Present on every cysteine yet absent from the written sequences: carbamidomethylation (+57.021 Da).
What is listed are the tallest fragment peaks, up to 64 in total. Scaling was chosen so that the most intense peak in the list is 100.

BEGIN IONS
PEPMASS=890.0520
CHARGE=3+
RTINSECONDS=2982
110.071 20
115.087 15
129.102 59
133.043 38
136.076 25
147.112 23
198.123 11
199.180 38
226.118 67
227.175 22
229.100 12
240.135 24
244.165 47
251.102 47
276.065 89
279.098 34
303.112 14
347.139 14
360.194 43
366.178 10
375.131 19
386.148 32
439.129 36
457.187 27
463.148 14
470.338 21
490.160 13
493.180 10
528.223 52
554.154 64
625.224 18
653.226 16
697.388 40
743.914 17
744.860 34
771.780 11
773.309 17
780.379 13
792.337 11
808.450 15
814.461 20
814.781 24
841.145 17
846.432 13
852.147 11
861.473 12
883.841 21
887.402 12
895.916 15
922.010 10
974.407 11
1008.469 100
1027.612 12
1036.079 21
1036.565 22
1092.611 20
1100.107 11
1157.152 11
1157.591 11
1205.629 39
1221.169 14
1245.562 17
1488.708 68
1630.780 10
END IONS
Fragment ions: 1008.469 y(18)++, 1488.708 y(13), 554.154 b(4), 129.102 y(1)-H2O, 528.223 internal-PQCAA, 251.102 a(2), 244.165 y(2), 697.388 y(6), 133.043 imm(C(cam)), 439.129 b(3), 744.860 y(13)++, 279.098 b(2), 386.148 internal-PQC, 457.187 internal-PQCA, 136.076 imm(Y), 240.135 internal-AAP, 147.112 y(1), 375.131 internal-CDV, 625.224 a(5), 653.226 b(5), 895.916 y(16)++, 808.450 y(7)-NH3, 303.112 internal-CAA, 780.379 y(14)++, 887.402 y(16)-NH3++, 1630.780 y(15)
Putative peptide: DYCDVPQCAAPSFDCGKPQVEPK (very strong, 99%)
Modifications: only the fixed ones | Chemical formula: C113H170N30O39S3 | Theoretical neutral mass: 2667.1404 Da | Precursor mass error: -2.3 ppm | Source protein: Plasminogen (PLG, P00747) | Location: 553-575 | Measured neutral mass: 2667.134 Da | Order not fixed by the main ion series: D1-Y2, P6-Q7, P11-K17, P18-E21

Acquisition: Species of origin: Homo sapiens. Sample conditions: material: ejaculated spermatozoa. Which fragmentation method? HCD.